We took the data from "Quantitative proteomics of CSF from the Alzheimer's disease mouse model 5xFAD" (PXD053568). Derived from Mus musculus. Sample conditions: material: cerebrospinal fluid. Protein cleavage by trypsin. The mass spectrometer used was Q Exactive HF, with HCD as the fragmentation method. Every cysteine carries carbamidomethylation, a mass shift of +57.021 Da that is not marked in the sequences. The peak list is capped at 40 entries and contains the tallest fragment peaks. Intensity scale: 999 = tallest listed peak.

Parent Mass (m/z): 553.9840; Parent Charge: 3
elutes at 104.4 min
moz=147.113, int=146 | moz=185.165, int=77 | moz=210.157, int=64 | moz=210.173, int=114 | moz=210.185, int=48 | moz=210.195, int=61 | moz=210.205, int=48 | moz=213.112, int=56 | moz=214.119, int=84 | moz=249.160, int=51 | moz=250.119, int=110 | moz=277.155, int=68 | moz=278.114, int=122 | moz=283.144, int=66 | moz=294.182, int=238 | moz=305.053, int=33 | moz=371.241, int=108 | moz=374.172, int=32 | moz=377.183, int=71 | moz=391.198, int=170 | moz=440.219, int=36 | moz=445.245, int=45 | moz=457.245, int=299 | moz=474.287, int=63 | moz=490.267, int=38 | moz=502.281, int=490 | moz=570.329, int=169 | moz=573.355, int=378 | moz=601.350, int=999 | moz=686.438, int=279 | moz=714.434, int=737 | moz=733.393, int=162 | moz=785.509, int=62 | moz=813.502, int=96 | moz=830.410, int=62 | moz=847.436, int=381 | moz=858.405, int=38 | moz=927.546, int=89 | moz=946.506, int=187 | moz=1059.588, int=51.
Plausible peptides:
1) RTLMVLVNYIYFK (0.99)
Mods: none; Formula: C80H126N18O18S; Calculated monoisotopic mass: 1658.9218 Da; Intensity explained: 89%; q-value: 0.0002; Observed mass: 1658.930 Da
Marked peaks:
moz=147.113, int=146, ion=y(1) | moz=185.165, int=77, ion=unknown | moz=210.157, int=64, ion=unknown | moz=210.173, int=114, ion=unknown | moz=210.185, int=48, ion=unknown | moz=210.195, int=61, ion=unknown | moz=210.205, int=48, ion=unknown | moz=213.112, int=56, ion=unknown | moz=214.119, int=84, ion=VN internal | moz=249.160, int=51, ion=unknown | moz=250.119, int=110, ion=NY-28 internal | moz=277.155, int=68, ion=y(2)-17 | moz=278.114, int=122, ion=NY internal | moz=283.144, int=66, ion=unknown | moz=294.182, int=238, ion=y(2) | moz=305.053, int=33, ion=unknown | moz=371.241, int=108, ion=b(3) | moz=374.172, int=32, ion=unknown | moz=377.183, int=71, ion=VNY internal | moz=391.198, int=170, ion=NYI internal | moz=440.219, int=36, ion=y(3)-17 | moz=445.245, int=45, ion=unknown | moz=457.245, int=299, ion=y(3) | moz=474.287, int=63, ion=a(4) | moz=490.267, int=38, ion=LVNY internal | moz=502.281, int=490, ion=b(4) | moz=570.329, int=169, ion=y(4) | moz=573.355, int=378, ion=a(5) | moz=601.350, int=999, ion=b(5) | moz=686.438, int=279, ion=a(6) | moz=714.434, int=737, ion=b(6) | moz=733.393, int=162, ion=y(5) | moz=785.509, int=62, ion=a(7) | moz=813.502, int=96, ion=b(7) | moz=830.410, int=62, ion=y(6)-17 | moz=847.436, int=381, ion=y(6) | moz=858.405, int=38, ion=unknown | moz=927.546, int=89, ion=b(8) | moz=946.506, int=187, ion=y(7) | moz=1059.588, int=51, ion=y(8).